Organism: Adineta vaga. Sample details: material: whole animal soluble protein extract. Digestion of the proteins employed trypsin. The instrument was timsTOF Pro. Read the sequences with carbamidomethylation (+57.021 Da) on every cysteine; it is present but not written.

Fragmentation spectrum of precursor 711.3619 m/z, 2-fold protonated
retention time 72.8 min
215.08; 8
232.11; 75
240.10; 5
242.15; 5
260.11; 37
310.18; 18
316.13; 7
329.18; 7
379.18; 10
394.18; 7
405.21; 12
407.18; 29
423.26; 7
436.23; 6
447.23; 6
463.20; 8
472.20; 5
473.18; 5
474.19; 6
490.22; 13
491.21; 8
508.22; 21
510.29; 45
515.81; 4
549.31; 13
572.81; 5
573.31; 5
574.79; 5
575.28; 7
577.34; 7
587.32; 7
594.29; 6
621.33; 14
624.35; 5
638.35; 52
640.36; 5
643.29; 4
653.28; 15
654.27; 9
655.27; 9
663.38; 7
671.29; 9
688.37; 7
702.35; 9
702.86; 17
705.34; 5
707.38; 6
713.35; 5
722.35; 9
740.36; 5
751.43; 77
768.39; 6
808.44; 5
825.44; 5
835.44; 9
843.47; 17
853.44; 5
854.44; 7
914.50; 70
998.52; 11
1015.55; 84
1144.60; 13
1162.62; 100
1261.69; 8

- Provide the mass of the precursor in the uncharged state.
  That works out to 1420.709 Da: (m/z − 1.00728) × 2.

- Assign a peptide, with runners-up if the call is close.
  #1 CVFTYIQSLYK, very strong, 99%

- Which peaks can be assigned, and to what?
  310.18 y(2), 423.26 y(3), 510.29 y(4), 638.35 y(5), 751.43 y(6), 914.50 y(7), 1015.55 y(8), 1162.62 y(9), 1261.69 y(10), 260.11 b(2), 407.18 b(3), 508.22 b(4), 671.29 b(5), 621.33 y(5)-17, 998.52 y(8)-17, 1144.60 y(9)-18, 572.81 y(9)-18^2, 490.22 b(4)-18, 653.28 b(5)-18, 232.11 a(2), 379.18 a(3), 643.29 a(5), 702.35 prec-18^2, 702.86 prec-17^2, 242.15 int IQ, 329.18 int IQS, 405.21 int YIQ, 573.31 y(9)-18^2 isotope

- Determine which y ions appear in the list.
  y2, y3, y4, y5, y6, y7, y8, y9 and y10.

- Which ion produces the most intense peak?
  m/z 1162.62 is y(9): the last 9 residues (FTYIQSLYK), charge 1+.